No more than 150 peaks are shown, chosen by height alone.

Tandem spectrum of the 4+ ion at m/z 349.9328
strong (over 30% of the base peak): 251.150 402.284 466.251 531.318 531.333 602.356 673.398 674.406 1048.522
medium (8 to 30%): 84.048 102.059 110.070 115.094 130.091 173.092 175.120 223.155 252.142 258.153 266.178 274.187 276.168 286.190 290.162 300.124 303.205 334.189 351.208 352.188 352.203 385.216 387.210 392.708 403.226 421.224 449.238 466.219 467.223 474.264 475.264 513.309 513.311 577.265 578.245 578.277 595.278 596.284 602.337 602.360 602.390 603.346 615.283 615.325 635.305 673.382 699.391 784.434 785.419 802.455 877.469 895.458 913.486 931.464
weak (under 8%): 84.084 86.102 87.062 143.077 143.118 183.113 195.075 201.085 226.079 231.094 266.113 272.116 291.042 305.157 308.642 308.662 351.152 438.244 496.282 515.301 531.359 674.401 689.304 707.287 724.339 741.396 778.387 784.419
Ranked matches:
1. HLTNEEAAEVRK - 0.99
Error: -6.1 ppm | Matched intensity: 40% | Backbone bonds with an ion: 8 of 11 | Source protein: Catalase (katA, P77872) | Protein positions: 225-236 | Organism: Helicobacter pylori | Order not shown by the fragments: H1-L2, V10-K12
Matched peaks:
m/z 110.07: immonium H
m/z 223.16: a2
m/z 251.15: b2
m/z 286.19: y2-NH3
m/z 334.19: b3-H2O
m/z 352.20: b3
m/z 402.28: y3
m/z 466.25: y8^2+
m/z 513.31: y4-H2O
m/z 531.32: y4
m/z 577.27: b5-H2O
m/z 595.28: b5
m/z 602.36: y5
m/z 673.40: y6
m/z 674.40: y6 iso1
m/z 674.41: y6 iso1
m/z 707.29: b6-NH3
m/z 724.34: b6
m/z 784.43: y7-H2O
m/z 785.42: y7-NH3
m/z 802.46: y7
m/z 913.49: y8-H2O

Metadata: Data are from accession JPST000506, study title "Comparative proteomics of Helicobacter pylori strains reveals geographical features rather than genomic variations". The sample: organism: Helicobacter pylori. Proteins were digested with trypsin.